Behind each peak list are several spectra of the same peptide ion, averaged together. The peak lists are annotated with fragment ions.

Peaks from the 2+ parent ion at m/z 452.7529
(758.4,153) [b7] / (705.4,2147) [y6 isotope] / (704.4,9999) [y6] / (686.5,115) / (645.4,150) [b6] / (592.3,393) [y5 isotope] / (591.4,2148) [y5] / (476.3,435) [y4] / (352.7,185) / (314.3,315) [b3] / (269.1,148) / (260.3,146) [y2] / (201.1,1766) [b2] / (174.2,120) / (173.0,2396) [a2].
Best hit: SLLDSELK
Probability: 99%
Molecular formula: C39H69N9O15; Matched intensity: 97%; Cleavages seen: 5 of 7; Protein: Glutamate synthase [NADH] (glt1, Q9C102); Position in protein: 1881-1888; Protein's organism: Schizosaccharomyces pombe; Stretches of unproven order: S1-L2, S5-E6

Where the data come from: The sample was sourced from Schizosaccharomyces pombe. Fragmentation method: CID. Expect fragment mass errors of up to 0.5 m/z.